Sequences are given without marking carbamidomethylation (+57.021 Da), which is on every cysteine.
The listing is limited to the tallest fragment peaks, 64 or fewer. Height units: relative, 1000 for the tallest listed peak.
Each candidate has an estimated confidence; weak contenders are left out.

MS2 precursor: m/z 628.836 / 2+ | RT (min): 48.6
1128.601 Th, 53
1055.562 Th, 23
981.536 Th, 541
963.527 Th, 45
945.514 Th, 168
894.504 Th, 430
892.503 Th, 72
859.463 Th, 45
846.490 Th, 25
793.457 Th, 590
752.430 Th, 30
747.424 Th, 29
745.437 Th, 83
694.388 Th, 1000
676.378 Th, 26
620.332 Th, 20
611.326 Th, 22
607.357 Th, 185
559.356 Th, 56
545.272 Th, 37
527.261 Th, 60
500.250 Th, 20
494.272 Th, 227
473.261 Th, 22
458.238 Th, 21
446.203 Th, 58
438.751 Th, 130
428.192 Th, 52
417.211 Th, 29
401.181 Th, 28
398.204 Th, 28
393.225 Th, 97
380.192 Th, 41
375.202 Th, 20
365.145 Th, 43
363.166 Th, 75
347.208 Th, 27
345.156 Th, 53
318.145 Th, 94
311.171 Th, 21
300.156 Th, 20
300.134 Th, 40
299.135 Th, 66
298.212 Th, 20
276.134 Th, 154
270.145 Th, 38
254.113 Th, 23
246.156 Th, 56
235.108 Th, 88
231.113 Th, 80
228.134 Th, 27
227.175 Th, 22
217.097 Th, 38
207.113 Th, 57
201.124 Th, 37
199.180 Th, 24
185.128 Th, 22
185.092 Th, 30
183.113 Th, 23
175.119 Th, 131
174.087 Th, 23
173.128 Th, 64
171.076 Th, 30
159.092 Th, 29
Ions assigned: 175.119 = y1 +R, 246.156 = y2 +A, 393.225 = y3 +F, 494.272 = y4 +T, 607.357 = y5 +L, 694.388 = y6 +S, 793.457 = y7 +V, 894.504 = y8 +T, 981.536 = y9 +S, 1128.601 = y10 +F, 276.134 = b3 +GAF, 363.166 = b4 +S, 676.378 = y6-H2O, 438.751 = y8-H2O++, 963.527 = y9-H2O, 345.156 = b4-H2O, 446.203 = b5-H2O, 545.272 = b6-H2O, 173.128 = int TV-CO, 183.113 = int TV-H2O, 201.124 = int TV, 207.113 = int FS-CO, 217.097 = int FS-H2O, 235.108 = int FS
ID: GAFSTVSLTFAR
Assignment confidence: 99%
Modified residues: none
Intensity explained: 73%
Backbone bonds with an ion: 10 of 11
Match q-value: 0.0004
Residues the ladder does not order: G1-A2

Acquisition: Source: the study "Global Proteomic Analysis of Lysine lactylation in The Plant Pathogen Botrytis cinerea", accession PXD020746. Conditions of this sample: organism: Botrytis cinerea; strain: B05.10; material: mycelium; genotype: wild type; medium: YEPD; extract: anti-lactyllysine enriched tryptic peptides. Digestion was done with trypsin. Fragmentation: HCD; instrument: Q Exactive HF.